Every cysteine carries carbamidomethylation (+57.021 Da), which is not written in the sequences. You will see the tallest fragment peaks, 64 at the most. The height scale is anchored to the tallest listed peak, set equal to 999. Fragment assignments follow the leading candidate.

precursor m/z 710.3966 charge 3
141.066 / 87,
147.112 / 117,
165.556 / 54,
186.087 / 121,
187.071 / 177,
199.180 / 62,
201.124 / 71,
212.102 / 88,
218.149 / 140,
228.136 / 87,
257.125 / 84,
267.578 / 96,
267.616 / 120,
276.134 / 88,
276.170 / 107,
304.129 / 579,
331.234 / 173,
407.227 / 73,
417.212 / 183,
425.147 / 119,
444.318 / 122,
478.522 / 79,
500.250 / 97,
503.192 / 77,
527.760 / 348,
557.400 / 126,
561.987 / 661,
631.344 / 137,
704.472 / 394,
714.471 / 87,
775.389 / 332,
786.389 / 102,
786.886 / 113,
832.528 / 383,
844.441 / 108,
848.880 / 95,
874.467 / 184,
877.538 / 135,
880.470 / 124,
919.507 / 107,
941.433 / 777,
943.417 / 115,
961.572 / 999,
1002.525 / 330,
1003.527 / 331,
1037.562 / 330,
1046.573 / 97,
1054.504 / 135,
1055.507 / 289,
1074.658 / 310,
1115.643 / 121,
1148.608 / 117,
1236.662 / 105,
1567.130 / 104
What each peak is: 147.11 [y1]; 218.15 [y2]; 331.23 [y3]; 444.32 [y4]; 557.40 [y5]; 704.47 [y6]; 832.53 [y7]; 961.57 [y8]; 1074.66 [y9]; 1055.51 [b10]; 786.89 [b14++]; 201.12 [y2-NH3]
What it could be:
* (carb)-AGEQKPSSNLLEQFILLAK: very likely
Formula: C95H157N25O30
Calculated monoisotopic mass: 2128.1528 Da
Precursor mass error: +7.1 ppm
Matched intensity: 31%
Cleavages seen: 9 of 18
Taxon: Homo sapiens
Measured neutral mass: 2128.168 Da

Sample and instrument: The specimen is from Homo sapiens. Sample details: strain: NB4; material: cells; medium: RPMI-1640; method: label-free nanoLC-MS/MS, Q Exactive, Top10 HCD. Enzyme used for proteolysis: trypsin. Precursor fragmentation: HCD.